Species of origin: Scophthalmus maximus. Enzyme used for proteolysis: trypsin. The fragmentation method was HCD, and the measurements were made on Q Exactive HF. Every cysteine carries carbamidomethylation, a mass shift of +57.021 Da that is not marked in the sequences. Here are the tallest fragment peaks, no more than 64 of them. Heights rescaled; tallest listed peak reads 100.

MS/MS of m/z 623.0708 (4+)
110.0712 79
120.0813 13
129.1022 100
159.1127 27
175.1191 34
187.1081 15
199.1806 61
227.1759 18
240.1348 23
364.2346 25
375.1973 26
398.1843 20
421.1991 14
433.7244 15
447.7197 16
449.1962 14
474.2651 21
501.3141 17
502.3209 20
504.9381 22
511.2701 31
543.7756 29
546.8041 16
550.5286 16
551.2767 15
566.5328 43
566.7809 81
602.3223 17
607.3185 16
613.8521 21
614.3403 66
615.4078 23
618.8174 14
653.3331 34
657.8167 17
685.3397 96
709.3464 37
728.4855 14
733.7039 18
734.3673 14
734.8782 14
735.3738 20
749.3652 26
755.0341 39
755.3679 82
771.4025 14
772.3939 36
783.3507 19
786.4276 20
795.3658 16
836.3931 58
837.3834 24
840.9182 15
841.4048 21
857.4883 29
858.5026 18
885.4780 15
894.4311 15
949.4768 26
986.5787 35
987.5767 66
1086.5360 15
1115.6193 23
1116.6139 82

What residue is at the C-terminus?
That is arginine (R).

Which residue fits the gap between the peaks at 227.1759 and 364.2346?
Peak-to-peak difference 137.0587; matches histidine (H), residue mass 137.0589.

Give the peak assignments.
imm. H = 110.0712, y1 = 175.1191, a2 = 199.1806, b2 = 227.1759, b3 = 364.2346, y3 = 375.1973, internal PWH = 421.1991, y4 = 474.2651, b9++ = 511.2701, y9++ = 543.7756, y19++++ = 566.5328, y19++++ 13C = 566.7809, y5 = 602.3223, prec-NH3++++ = 618.8174, y11++ = 685.3397, y18+++ = 709.3464, y12++ = 734.8782, y12++ 13C = 735.3738, y6 = 749.3652, y19+++ = 755.0341, y19+++ 13C = 755.3679, b20+++ = 772.3939, y7 = 836.3931, y8-CH4SO = 885.4780, y8 = 949.4768, y9 = 1086.5360

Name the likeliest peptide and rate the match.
{"LIHGLKDEDVPWHISM[+15.9949]QVAER": 0.99}